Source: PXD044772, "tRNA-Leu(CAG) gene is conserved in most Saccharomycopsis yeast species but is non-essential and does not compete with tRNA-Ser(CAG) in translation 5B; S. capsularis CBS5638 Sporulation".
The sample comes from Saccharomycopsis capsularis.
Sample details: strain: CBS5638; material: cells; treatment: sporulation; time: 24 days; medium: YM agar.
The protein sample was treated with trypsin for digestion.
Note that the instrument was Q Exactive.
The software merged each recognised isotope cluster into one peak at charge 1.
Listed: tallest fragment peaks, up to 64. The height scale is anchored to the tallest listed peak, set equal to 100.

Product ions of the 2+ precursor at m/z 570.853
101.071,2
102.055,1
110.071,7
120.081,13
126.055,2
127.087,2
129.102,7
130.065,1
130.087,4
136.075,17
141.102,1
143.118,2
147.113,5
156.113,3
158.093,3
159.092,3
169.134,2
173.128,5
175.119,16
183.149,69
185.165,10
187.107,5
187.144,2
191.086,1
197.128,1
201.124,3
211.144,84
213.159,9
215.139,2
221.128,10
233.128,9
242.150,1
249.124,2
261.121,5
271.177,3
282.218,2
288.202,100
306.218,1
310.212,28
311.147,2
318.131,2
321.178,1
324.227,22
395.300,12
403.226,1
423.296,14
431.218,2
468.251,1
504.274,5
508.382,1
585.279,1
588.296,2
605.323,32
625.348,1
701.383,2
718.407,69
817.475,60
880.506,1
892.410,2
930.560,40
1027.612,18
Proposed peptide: none found
Observed mass: 1139.691 Da